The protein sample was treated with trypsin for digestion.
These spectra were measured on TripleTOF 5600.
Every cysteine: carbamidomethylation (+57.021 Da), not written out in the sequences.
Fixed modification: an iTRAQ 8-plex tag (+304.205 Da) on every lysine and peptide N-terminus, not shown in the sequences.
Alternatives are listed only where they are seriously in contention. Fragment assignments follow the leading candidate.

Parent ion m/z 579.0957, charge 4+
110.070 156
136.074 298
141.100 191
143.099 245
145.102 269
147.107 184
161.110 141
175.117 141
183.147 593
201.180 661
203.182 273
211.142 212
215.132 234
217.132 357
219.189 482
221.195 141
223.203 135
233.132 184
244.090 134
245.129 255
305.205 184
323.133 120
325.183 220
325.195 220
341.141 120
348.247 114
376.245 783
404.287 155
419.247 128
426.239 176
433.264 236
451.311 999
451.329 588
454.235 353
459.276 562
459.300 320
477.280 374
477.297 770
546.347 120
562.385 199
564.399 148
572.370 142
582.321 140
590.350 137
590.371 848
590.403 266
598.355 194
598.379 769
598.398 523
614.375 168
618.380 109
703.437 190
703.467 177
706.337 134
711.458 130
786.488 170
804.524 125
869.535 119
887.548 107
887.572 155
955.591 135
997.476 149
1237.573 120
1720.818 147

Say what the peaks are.
451.31 y1
590.37 b3
376.25 b1
477.30 b2
598.38 y2
459.28 b2-H2O
325.18 internal-PIN
562.39 a3
703.47 b4
786.49 b5-H2O
572.37 b3-H2O
955.59 y5
711.46 y3
804.52 b5
323.13 internal-NEP-H2O
341.14 internal-NEP
348.25 a1
887.55 b6-H2O

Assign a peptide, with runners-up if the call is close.
ATIITTPINEPFIFK [99%]

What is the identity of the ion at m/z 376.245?
The ion b1 accounts for m/z 376.245: the first residue (A), charge 1+.